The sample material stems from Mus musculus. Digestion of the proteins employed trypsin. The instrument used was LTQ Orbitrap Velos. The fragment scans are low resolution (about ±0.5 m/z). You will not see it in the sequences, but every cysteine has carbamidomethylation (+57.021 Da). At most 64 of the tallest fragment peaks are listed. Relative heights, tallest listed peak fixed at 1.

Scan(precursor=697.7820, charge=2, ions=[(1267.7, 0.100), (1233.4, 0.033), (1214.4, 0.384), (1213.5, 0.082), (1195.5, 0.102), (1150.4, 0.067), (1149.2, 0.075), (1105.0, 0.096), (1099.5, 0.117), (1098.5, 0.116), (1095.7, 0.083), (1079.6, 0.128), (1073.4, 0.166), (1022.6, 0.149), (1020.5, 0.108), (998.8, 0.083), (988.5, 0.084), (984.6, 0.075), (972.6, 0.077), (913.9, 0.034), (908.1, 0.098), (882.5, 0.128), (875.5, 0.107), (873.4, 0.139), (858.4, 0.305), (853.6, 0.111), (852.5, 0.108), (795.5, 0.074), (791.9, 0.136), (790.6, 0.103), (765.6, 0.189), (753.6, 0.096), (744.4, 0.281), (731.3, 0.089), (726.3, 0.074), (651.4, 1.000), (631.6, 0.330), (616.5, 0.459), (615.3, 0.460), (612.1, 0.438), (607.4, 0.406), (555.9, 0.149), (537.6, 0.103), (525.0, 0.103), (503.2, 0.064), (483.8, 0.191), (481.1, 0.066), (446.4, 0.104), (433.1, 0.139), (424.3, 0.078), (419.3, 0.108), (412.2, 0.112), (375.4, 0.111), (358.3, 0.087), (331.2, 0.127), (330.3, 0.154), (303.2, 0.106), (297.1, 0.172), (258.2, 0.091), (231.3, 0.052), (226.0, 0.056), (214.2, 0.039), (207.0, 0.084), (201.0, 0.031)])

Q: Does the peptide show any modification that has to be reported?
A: The answer is no.

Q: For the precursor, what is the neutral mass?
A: 1393.549 Da, from (m/z − 1.00728) × 2.

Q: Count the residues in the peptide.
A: 11 amino acid residues.

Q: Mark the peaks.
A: 297.1 -> y2 | 412.2 -> y3 | 744.4 -> y6 | 873.4 -> y7 | 1020.5 -> y8 | 375.4 -> b3 | 651.4 -> b5 | 852.5 -> b7 | 1098.5 -> b9 | 1213.5 -> b10 | 726.3 -> y6-H2O | 358.3 -> b3-NH3 | 1195.5 -> b10-H2O

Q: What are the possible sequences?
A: NIFFENSMDDY, 99%

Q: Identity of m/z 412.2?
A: Assignment for m/z 412.2: y3, i.e. the last 3 residues (DDY), charge 1+.